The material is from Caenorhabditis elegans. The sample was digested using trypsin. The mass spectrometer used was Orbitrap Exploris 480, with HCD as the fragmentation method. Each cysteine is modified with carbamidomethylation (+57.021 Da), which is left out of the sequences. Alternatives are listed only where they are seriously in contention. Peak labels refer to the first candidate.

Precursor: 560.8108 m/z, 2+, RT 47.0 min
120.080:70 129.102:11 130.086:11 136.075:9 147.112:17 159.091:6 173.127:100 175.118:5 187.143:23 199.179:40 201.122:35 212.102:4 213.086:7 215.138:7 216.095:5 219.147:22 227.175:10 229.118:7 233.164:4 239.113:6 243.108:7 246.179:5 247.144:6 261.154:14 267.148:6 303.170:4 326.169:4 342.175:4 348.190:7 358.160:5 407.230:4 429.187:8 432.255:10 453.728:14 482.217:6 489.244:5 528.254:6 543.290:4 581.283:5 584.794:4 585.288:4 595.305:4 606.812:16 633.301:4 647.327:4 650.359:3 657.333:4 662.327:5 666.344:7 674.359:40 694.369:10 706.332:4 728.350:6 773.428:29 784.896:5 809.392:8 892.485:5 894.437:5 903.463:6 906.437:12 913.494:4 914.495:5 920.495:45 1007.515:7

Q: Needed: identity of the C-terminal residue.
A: Lysine, K.

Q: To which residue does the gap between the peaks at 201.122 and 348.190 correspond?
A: It works out to 147.068, which fits phenylalanine (F) (residue mass 147.068).

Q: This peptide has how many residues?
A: It contains 9 residues.

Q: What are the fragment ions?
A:
147.112	y1 +K
246.179	y2 +V
432.255	y3 +W
674.359	y5 +NQ
773.428	y6 +V
920.495	y7 +F
201.122	b2 +SL
348.190	b3 +F
129.102	y1-18
130.086	y1-17
657.333	y5-17
903.463	y7-17
543.290	b5-18
173.127	a2
219.147	internal FV-28
243.108	internal NQ
247.144	internal FV
342.175	internal VNQ
429.187	internal NQW
489.244	internal FVNQ
528.254	internal VNQW
120.080	imm(F)
159.091	imm(W)

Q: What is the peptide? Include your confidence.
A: SLFVNQWVK (very high)

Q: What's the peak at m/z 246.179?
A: m/z 246.179 is y2: the last 2 residues (VK), charge 1+.

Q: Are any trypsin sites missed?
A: No missed cleavages.

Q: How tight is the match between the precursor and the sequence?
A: The calculated m/z equals 560.8111; accordingly, the error equals -0.6 ppm.

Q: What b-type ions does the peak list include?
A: b2 and b3.